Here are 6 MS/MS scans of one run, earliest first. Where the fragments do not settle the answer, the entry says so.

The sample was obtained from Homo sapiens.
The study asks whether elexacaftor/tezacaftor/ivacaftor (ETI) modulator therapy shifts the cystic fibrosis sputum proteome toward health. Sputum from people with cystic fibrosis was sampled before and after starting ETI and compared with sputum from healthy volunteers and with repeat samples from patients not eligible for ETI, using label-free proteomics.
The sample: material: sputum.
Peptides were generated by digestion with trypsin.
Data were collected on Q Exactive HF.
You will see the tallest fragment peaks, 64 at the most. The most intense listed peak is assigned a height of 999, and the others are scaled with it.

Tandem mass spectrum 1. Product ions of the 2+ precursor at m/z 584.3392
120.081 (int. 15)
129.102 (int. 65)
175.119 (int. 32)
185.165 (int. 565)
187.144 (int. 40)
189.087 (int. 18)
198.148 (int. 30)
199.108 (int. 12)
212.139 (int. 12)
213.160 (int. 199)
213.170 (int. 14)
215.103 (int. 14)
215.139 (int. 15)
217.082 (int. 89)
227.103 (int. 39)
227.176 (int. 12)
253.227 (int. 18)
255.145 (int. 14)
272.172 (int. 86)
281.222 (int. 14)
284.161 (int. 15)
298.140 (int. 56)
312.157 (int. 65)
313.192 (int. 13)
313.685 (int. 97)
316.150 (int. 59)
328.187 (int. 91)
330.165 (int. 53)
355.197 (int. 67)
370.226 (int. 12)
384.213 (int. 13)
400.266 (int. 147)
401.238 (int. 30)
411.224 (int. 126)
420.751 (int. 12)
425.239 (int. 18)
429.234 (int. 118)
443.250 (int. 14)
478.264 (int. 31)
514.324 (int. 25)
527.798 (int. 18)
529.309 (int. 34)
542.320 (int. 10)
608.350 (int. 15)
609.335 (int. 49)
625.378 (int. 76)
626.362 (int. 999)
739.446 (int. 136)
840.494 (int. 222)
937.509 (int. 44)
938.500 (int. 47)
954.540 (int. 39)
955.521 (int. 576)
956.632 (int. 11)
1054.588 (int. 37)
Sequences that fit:
1) LVDTLPQ[Deamidated]KPR, 0.99
PTMs: deamidation on Q7
Assigned peaks:
mz,ion
175.119,y1+ +R
272.172,y2+ +P
400.266,y3+ +K
529.309,y4+ +Q[Deamidated]
626.362,y5+ +P
313.685,y5++
739.446,y6+ +L
370.226,y6++
840.494,y7+ +T
420.751,y7++
955.521,y8+ +D
478.264,y8++
1054.588,y9+ +V
527.798,y9++
213.160,b2+ +LV
328.187,b3+ +D
429.234,b4+ +T
542.320,b5+ +L
255.145,y2-NH3+
609.335,y5-NH3+
937.509,y8-H2O+
938.500,y8-NH3+
411.224,b4-H2O+
185.165,a2+
401.238,a4+
514.324,a5+
187.144,internal TL-CO
189.087,internal DT-CO
199.108,internal PQ[Deamidated]-CO
215.103,internal VD
215.139,internal TL
217.082,internal DT
227.103,internal PQ[Deamidated]
298.140,internal VDT-H2O
312.157,internal DTL-H2O
316.150,internal VDT
330.165,internal DTL
355.197,internal PQ[Deamidated]K

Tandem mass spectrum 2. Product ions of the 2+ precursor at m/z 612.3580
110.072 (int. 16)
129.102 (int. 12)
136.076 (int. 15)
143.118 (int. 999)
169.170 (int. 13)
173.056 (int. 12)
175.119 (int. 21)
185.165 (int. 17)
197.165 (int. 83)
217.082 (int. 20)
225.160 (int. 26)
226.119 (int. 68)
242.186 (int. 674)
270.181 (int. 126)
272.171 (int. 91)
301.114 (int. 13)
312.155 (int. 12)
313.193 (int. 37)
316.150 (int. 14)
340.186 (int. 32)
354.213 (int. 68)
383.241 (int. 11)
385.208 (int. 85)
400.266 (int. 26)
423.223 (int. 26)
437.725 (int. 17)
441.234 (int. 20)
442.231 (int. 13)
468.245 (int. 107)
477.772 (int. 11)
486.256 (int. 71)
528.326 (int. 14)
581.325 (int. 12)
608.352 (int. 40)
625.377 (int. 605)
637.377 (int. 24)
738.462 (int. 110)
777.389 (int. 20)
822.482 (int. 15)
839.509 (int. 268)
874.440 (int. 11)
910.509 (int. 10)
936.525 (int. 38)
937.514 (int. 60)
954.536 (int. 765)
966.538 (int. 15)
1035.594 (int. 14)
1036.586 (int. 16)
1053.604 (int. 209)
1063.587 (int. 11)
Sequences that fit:
1) [Carbamidomethyl]-LVDTLPQKPR, 0.75
2) anything else, 0.25
Assigned peaks:
mz,ion
175.119,y1+ +R
272.171,y2+ +P
400.266,y3+ +K
528.326,y4+ +Q
625.377,y5+ +P
313.193,y5++
738.462,y6+ +L
839.509,y7+ +T
954.536,y8+ +D
477.772,y8++
1053.604,y9+ +V
270.181,b2+ +[Carbamidomethyl]-LV
385.208,b3+ +D
486.256,b4+ +T
383.241,y3-NH3+
608.352,y5-NH3+
822.482,y7-NH3+
936.525,y8-H2O+
937.514,y8-NH3+
1035.594,y9-H2O+
1036.586,y9-NH3+
468.245,b4-H2O+
581.325,b5-H2O+
143.118,a1+
242.186,a2+
217.082,internal DT
226.119,internal PQ
316.150,internal VDT
354.213,internal PQK

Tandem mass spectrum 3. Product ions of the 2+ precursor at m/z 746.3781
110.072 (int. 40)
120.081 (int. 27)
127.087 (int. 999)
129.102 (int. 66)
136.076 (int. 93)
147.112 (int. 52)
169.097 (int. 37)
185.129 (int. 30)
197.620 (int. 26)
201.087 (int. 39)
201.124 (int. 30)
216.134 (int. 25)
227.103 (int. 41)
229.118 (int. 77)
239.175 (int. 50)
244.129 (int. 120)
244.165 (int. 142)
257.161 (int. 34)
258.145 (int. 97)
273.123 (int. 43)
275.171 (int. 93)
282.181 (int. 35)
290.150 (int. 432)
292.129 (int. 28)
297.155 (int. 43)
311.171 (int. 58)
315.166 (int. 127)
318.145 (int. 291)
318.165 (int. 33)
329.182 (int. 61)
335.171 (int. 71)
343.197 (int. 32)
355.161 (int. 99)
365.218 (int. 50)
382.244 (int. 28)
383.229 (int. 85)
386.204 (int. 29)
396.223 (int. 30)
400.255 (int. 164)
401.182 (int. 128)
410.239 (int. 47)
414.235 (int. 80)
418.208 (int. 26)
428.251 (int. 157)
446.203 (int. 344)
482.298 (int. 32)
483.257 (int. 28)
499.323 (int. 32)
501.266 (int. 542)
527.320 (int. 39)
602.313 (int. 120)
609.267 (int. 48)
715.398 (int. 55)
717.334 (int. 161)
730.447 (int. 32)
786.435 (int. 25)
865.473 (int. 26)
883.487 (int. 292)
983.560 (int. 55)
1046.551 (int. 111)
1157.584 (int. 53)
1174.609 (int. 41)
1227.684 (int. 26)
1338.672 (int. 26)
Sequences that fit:
1) [Carbamidomethyl]-PYQYPALTPEQK, 0.70
2) anything else, 0.30
Assigned peaks:
mz,ion
147.112,y1+ +K
275.171,y2+ +Q
501.266,y4+ +PE
602.313,y5+ +T
715.398,y6+ +L
786.435,y7+ +A
883.487,y8+ +P
1046.551,y9+ +Y
1174.609,y10+ +Q
318.145,b2+ +[Carbamidomethyl]-PY
446.203,b3+ +Q
609.267,b4+ +Y
129.102,y1-H2O+
257.161,y2-H2O+
258.145,y2-NH3+
386.204,y3-H2O+
483.257,y4-H2O+
865.473,y8-H2O+
1157.584,y10-NH3+
127.087,a1+
290.150,a2+
418.208,a3+
169.097,internal PA
185.129,internal AL
227.103,internal PE
282.181,internal PAL
292.129,internal YQ
355.161,internal PEQ
383.229,internal PALT
136.076,imm Y

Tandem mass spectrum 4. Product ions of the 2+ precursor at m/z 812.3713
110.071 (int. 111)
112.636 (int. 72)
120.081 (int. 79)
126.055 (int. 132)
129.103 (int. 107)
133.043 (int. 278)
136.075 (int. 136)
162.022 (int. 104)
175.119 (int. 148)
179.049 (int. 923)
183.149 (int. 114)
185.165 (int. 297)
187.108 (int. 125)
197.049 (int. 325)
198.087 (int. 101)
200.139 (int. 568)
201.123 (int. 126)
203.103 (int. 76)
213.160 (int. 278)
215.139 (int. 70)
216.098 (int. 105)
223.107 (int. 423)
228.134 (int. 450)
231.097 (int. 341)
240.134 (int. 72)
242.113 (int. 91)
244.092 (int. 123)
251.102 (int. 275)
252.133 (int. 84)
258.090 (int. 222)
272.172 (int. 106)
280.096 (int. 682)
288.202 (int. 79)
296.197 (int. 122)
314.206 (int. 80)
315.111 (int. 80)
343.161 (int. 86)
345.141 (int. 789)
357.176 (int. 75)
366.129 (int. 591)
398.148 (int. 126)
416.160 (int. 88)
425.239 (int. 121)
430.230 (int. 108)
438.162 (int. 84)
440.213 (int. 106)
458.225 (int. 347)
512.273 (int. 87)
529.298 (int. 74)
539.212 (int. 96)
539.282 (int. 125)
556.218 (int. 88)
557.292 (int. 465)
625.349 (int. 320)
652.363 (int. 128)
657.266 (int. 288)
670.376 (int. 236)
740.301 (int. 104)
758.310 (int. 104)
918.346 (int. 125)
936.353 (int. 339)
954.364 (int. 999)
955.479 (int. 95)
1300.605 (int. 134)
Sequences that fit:
1) IVTENIPC[Carbamidomethyl]GTTGTTC[Carbamidomethyl], 0.99
PTMs: carbamidomethylation on C8 and carbamidomethylation on C15; Cleavage: one end was not made by the enzyme
Assigned peaks:
mz,ion
179.049,y1+ +C[Carbamidomethyl]
280.096,y2+ +T
438.162,y4+ +GT
539.212,y5+ +T
954.364,y9+
213.160,b2+ +IV
314.206,b3+ +T
557.292,b5+ +EN
670.376,b6+ +I
936.353,y9-H2O+
296.197,b3-H2O+
425.239,b4-H2O+
539.282,b5-H2O+
652.363,b6-H2O+
185.165,a2+
529.298,a5+
315.111,internal PC[Carbamidomethyl]G
345.141,internal TEN
357.176,internal ENI
416.160,internal PC[Carbamidomethyl]GT
458.225,internal TENI
133.043,imm C(cam)

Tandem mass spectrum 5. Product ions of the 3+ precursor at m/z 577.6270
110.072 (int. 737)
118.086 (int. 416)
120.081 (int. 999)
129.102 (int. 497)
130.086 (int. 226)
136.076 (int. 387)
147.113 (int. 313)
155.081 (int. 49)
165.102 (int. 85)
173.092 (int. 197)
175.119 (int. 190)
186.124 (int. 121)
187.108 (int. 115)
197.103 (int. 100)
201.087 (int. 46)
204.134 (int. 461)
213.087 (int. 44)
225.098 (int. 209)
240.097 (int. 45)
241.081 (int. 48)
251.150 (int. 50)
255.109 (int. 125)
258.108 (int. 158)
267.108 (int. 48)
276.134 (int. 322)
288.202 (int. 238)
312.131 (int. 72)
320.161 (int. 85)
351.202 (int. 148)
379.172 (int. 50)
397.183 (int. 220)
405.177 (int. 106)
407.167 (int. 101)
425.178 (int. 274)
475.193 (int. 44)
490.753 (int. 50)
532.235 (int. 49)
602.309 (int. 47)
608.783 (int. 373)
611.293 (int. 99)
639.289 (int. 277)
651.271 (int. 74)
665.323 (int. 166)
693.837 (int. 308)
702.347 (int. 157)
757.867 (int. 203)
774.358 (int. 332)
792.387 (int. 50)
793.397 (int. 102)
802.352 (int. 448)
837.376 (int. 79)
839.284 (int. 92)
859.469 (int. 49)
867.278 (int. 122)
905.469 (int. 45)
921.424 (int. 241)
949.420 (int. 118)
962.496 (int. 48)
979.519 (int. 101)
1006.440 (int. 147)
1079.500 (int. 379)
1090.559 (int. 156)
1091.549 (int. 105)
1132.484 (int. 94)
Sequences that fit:
1) AESHPEVSIEHLGQVV, 0.99
PTMs: none; Cleavage: one end was not made by the enzyme
Assigned peaks:
mz,ion
118.086,y1+ +V
201.087,b2+ +AE
425.178,b4+ +SH
651.271,b6+ +PE
837.376,b8+ +VS
1079.500,b10+ +IE
608.783,b11++ +H
665.323,b12++ +L
693.837,b13++ +G
757.867,b14++ +Q
407.167,b4-H2O+
173.092,a2+
397.183,a4+
110.072,imm H

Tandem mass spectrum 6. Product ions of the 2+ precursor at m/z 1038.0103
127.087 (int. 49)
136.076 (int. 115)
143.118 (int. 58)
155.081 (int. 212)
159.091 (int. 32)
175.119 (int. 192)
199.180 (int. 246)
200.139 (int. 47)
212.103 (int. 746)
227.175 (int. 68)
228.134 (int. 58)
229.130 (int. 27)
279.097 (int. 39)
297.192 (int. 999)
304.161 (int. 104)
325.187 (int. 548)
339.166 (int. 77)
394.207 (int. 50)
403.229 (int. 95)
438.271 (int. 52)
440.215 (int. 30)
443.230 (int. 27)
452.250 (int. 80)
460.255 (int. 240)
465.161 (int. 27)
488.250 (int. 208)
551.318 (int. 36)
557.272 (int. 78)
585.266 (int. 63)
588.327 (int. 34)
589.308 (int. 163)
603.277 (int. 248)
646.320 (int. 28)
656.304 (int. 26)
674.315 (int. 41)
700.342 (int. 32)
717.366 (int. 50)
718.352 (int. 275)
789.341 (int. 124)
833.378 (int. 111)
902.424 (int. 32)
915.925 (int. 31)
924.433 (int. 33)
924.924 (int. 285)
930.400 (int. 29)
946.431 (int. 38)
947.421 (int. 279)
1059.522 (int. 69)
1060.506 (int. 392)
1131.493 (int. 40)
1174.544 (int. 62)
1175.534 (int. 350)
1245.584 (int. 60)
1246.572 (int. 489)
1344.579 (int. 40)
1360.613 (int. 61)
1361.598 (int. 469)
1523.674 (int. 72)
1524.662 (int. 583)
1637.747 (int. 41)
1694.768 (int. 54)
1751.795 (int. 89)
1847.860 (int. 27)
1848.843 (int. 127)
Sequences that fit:
1) IIPGGIYDADLNDEWVQ[Deamidated]R, 0.99
PTMs: deamidation on Q17
Assigned peaks:
mz,ion
175.119,y1+ +R
304.161,y2+ +Q[Deamidated]
403.229,y3+ +V
589.308,y4+ +W
718.352,y5+ +E
833.378,y6+ +D
947.421,y7+ +N
1060.506,y8+ +L
1175.534,y9+ +D
1246.572,y10+ +A
1361.598,y11+ +D
1524.662,y12+ +Y
1637.747,y13+ +I
1694.768,y14+ +G
1751.795,y15+ +G
1848.843,y16+ +P
924.924,y16++
227.175,b2+ +II
438.271,b5+ +PGG
700.342,y5-H2O+
930.400,y7-NH3+
1344.579,y11-NH3+
915.925,y16-H2O++
199.180,a2+
127.087,internal PG-CO
155.081,internal PG
200.139,internal LN-CO
212.103,internal PGG
228.134,internal LN
279.097,internal YD
325.187,internal IPGG
465.161,internal YDAD
488.250,internal PGGIY
603.277,internal PGGIYD
136.076,imm Y
159.091,imm W